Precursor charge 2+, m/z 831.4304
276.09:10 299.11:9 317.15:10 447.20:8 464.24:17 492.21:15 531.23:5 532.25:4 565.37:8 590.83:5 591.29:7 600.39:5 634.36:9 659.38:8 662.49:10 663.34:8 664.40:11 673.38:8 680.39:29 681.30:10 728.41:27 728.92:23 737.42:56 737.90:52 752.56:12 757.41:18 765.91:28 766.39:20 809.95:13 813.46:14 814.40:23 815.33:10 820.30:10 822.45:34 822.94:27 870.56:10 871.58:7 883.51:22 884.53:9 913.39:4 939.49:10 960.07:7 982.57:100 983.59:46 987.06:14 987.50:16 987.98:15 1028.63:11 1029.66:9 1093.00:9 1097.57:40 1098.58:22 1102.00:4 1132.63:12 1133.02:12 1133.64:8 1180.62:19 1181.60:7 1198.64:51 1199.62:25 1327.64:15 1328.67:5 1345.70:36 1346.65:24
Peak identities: 299.11: y3-H2O, 317.15: y3, 464.24: y4, 565.37: y5, 590.83: b11-H2O²⁺, 680.39: y6, 681.30: y6 iso1, 737.42: b13²⁺ or y13-H2O²⁺, 765.91: b14²⁺ or y14-H2O²⁺, 822.45: precursor-H2O²⁺, 883.51: b8, 884.53: b8 iso1, 982.57: b9, 983.59: b9 iso1, 1097.57: b10, 1098.58: b10 iso1, 1180.62: b11-H2O, 1181.60: b11-H2O iso1, 1198.64: b11, 1199.62: b11 iso1, 1327.64: y12-NH3 or b12-H2O, 1345.70: b12, 1346.65: b12 iso1
Best hit: LGFTVDHIVDTFQGL
Certainty: confident, 99%
Other possibilities: none
Modified residues: none
Elemental formula: C77H116N18O23
Theoretical neutral mass: 1660.8461 Da
Error: +0.1 ppm
Intensity explained: 55%
Backbone bonds with an ion: 5 of 14
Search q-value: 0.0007
Observed mass: 1660.846 Da

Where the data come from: Sample species: Acidithiobacillus caldus. Sample conditions: material: planktonic cells. For digestion, trypsin was used. Note that the instrument was LTQ Orbitrap Elite. MS2 resolution: low (0.5 m/z tolerance).